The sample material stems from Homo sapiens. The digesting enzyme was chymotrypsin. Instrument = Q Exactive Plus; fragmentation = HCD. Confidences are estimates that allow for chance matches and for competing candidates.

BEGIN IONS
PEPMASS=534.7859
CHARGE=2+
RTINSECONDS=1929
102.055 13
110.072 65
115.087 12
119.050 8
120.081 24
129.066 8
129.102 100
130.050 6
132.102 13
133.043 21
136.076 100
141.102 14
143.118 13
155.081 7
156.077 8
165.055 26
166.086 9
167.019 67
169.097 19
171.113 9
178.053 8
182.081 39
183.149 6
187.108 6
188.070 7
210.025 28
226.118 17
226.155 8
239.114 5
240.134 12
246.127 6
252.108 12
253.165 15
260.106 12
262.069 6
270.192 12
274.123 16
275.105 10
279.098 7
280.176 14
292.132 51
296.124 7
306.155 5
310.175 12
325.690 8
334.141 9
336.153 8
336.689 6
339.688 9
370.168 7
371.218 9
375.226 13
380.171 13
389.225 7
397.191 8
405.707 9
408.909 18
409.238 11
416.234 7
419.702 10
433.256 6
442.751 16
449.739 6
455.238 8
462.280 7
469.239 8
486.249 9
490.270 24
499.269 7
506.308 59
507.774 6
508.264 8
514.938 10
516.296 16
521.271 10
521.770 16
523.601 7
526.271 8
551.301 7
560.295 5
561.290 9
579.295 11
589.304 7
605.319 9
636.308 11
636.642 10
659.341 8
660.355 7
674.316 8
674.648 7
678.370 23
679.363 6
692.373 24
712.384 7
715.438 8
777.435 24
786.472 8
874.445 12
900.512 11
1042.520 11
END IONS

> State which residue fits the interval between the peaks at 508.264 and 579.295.
Delta = 71.031; match: alanine (A) (residue mass 71.037).

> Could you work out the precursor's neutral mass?
A neutral mass of 1067.557 Da follows from (m/z − 1.00728) × 2.

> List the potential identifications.
GGHQKAVVC[Carbamidomethyl]L, 0.99

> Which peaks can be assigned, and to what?
132.10  y1
292.13  y2
490.27  y4
409.24  y7(2+)
252.11  b3
380.17  b4
508.26  b5
579.30  b6
678.37  b7
339.69  b7(2+)
777.44  b8
389.23  b8(2+)
469.24  b9(2+)
274.12  y2-H2O
336.69  y6-NH3(2+)
561.29  b6-H2O
660.36  b7-H2O
526.27  parent-NH3(2+)
110.07  immonium H
133.04  immonium C(cam)

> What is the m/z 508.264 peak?
The annotation at m/z 508.264 is b5, which stands for the first 5 residues (GGHQK), charge 1+.